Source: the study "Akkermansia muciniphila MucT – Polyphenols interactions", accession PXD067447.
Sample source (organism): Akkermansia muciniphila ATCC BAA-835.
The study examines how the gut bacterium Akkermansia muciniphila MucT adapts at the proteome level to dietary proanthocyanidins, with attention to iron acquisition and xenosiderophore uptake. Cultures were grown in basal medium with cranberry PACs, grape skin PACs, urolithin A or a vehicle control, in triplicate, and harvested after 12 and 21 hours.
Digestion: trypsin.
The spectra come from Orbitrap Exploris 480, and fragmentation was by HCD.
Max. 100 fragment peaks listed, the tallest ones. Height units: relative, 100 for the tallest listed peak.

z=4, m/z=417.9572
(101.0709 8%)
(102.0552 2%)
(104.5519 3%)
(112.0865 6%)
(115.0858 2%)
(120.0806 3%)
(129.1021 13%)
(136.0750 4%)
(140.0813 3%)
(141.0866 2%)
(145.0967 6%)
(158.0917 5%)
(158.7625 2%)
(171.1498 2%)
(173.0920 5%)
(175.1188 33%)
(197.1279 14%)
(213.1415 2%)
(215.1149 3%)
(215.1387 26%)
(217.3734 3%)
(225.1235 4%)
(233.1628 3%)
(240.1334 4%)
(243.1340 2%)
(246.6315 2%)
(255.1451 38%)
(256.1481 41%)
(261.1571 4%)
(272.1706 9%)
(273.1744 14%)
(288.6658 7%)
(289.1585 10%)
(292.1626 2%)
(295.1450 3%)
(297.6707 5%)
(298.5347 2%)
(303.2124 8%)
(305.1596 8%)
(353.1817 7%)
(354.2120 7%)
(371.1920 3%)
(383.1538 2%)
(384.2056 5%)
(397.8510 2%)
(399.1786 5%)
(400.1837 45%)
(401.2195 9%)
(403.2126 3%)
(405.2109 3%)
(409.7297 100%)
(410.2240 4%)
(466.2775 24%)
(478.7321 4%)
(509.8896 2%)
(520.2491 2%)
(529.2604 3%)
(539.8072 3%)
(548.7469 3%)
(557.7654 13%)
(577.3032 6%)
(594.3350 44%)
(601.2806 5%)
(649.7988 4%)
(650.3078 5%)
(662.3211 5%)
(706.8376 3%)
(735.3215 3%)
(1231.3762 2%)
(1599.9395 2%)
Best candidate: QKNPSGTYRPSYDR (90%)
Mods: none
Monoisotopic mass: 1667.8016 Da
Intensity explained: 15%
Cleavages seen: 7 of 13
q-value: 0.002
Protein: Transcriptional regulator, MerR family (Amuc_1810, B2UN17)
Location: 4-17
Residues whose order the peaks leave open: Q1-K2, Y8-D13
Interpreted peaks: 175.1188 (y1), 478.7321 (y7 2+), 529.2604 (y8 2+), 557.7654 (y9 2+), 601.2806 (y10 2+), 649.7988 (y11 2+), 706.8376 (y12 2+), 158.0917 (y1-NH3), 520.2491 (y8-H2O 2+), 240.1334 (b2-NH3), 120.0806 (b2-H2O 2+), 101.0709 (a1), 112.0865 (immonium R-NH3), 136.0750 (immonium Y)